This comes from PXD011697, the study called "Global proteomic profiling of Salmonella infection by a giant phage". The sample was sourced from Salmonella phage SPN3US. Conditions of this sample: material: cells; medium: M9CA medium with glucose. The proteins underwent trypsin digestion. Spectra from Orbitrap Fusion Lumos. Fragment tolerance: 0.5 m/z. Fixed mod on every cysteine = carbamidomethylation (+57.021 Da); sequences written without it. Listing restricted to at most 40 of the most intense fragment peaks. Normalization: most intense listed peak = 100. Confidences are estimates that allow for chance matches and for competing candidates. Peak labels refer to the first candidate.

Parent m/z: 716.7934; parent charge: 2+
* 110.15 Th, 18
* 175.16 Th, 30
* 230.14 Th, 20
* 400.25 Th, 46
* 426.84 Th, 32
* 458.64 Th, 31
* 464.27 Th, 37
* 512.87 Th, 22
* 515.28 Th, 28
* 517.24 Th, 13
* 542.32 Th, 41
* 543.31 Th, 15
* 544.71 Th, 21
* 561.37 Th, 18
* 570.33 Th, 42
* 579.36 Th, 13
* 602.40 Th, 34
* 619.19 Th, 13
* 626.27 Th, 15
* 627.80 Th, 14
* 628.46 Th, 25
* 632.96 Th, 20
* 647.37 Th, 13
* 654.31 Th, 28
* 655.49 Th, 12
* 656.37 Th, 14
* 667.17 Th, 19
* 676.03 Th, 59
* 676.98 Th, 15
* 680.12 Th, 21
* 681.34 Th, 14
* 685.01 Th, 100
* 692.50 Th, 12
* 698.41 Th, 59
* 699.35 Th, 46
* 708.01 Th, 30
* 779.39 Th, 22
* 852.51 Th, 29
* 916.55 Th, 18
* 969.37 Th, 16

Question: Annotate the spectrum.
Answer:
175.16  y1
464.27  y4
579.36  y5
692.50  y6
779.39  y7
916.55  y8
458.64  y8²⁺
544.71  y10²⁺
602.40  y11²⁺
230.14  b2
517.24  b5
654.31  b6
969.37  b9
561.37  y5-H2O
626.27  a6
708.01  precursor-H2O²⁺
110.15  immonium H
655.49  b6 iso1

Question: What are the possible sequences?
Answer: NDDGDHSLDAAM[Oxidation]R
Estimated confidence: very strong, 99%
Competing matches: none in contention

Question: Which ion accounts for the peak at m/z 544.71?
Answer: m/z 544.71, ion y10²⁺, the last 10 residues (GDHSLDAAMR), charge 2+.